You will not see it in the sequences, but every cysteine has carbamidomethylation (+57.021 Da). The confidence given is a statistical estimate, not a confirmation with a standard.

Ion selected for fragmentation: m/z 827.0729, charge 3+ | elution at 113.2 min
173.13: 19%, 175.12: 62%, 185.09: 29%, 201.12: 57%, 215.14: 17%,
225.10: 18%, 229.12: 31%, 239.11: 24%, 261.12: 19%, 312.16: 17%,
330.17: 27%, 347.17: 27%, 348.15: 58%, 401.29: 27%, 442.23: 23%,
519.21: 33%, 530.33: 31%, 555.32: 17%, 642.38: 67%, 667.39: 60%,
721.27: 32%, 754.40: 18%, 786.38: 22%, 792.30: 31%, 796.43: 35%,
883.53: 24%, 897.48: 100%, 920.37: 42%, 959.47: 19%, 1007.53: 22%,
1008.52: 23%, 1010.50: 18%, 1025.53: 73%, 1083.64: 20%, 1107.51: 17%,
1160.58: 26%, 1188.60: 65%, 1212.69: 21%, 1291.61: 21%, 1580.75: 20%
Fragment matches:
| m/z | ion |
|---|---|
| 175.12 | y1 +R |
| 401.29 | y3 +LL |
| 530.33 | y4 +E |
| 667.39 | y5 +H |
| 796.43 | y6 +E |
| 897.48 | y7 +T |
| 1025.53 | y8 +Q |
| 1188.60 | y9 +Y |
| 1580.75 | y12 +FNM |
| 959.47 | y15++ +HSI |
| 185.09 | b2 +SP |
| 348.15 | b3 +Y |
| 786.38 | b7 |
| 1160.58 | b10 +IFN |
| 1291.61 | b11 +M |
| 1007.53 | y8-H2O |
| 1008.52 | y8-NH3 |
| 173.13 | int SI-CO |
| 201.12 | int SI |
| 215.14 | int LT |
| 225.10 | int HS |
| 239.11 | int TH |
| 261.12 | int PY |
Matches:
1. SPYLTHSIFNMYQTEHELLR [99%]
Modifications: none
Molecular formula: C112H167N29O33S
Calculated mass: 2478.2002 Da
Mass error: -1.3 ppm
Intensity explained: 65%
Bond coverage: 14 of 19
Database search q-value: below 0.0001
Measured neutral mass: 2478.197 Da
Stretches of unproven order: S1-P2, L4-T5, H6-S7, F9-N10
Likely also present: DLVNILYAENGPDFGAASDGDGDR (3+), giving b2 229.12, y3 347.17, b4 442.23, y5 519.21, b5 555.32, y7 721.27, y10 920.37

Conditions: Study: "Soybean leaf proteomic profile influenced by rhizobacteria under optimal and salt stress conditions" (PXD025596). The sample derives from Glycine max. Leaf protein extracted with a plant total protein kit after methanol/acetone washes, tryptic digestion, shotgun LC-MS/MS on Orbitrap, Mascot search against soybean RefSeq. Sample conditions: material: leaf; setting: growth chamber, vermiculite; time: 28 days after planting. Proteins were digested with trypsin. Run on Q Exactive HF.